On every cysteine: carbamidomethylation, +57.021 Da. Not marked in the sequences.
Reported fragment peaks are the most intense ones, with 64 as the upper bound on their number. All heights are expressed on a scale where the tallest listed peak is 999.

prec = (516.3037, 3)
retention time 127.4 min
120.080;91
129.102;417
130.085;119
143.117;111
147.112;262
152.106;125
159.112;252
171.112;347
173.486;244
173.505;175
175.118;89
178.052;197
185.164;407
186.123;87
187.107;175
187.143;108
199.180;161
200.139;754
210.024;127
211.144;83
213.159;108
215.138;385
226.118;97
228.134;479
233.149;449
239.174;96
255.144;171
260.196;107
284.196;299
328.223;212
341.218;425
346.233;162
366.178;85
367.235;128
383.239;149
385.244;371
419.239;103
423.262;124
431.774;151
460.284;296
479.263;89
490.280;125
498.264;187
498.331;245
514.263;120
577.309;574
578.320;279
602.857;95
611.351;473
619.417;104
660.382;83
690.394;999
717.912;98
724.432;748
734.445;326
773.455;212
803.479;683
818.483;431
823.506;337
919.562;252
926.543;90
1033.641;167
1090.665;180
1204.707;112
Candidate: VSGVNGPLVILDHVK [99%]
Modified residues: none | Monoisotopic mass: 1545.8879 Da | Precursor error: +0.9 ppm | Protein: V-type proton ATPase subunit B, brain isoform (Atp6v1b2, P62814) | Protein positions: 50-64
Explained peaks:
120.080;91 unknown
129.102;417 y1-H2O
130.085;119 y1-NH3
143.117;111 unknown
147.112;262 y1
152.106;125 unknown
159.112;252 a2
171.112;347 unknown
173.486;244 unknown
173.505;175 unknown
175.118;89 unknown
178.052;197 unknown
185.164;407 unknown
186.123;87 unknown
187.107;175 b2
187.143;108 unknown
199.180;161 unknown
200.139;754 unknown
210.024;127 unknown
211.144;83 unknown
213.159;108 unknown
215.138;385 unknown
226.118;97 b3-H2O
228.134;479 unknown
233.149;449 unknown
239.174;96 unknown
255.144;171 unknown
260.196;107 unknown
284.196;299 unknown
328.223;212 unknown
341.218;425 unknown
346.233;162 unknown
366.178;85 int LDH
367.235;128 int GPLV
383.239;149 y3
385.244;371 unknown
419.239;103 unknown
423.262;124 unknown
431.774;151 unknown
460.284;296 y8-NH3^2+
479.263;89 int ILDH
490.280;125 unknown
498.264;187 y4
498.331;245 unknown
514.263;120 b6
577.309;574 unknown
578.320;279 unknown
602.857;95 y11^2+
611.351;473 y5
619.417;104 unknown
660.382;83 unknown
690.394;999 unknown
717.912;98 unknown
724.432;748 y6
734.445;326 unknown
773.455;212 unknown
803.479;683 unknown
818.483;431 unknown
823.506;337 y7
919.562;252 y8-NH3
926.543;90 unknown
1033.641;167 y9
1090.665;180 y10
1204.707;112 y11

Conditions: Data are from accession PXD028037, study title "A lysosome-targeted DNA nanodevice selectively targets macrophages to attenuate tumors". Source organism: Mus musculus. Cells lysed in 4% sodium deoxycholate, reduced with DTT, alkylated with iodoacetamide, trypsin digested overnight, SDC removed by TFA precipitation, desalted on Oasis HLB µElution plate; LC-MS/MS on Orbitrap Fusion Lumos. Proteins were subjected to digestion with trypsin. The spectra come from Orbitrap Fusion Lumos, and fragmentation was by HCD.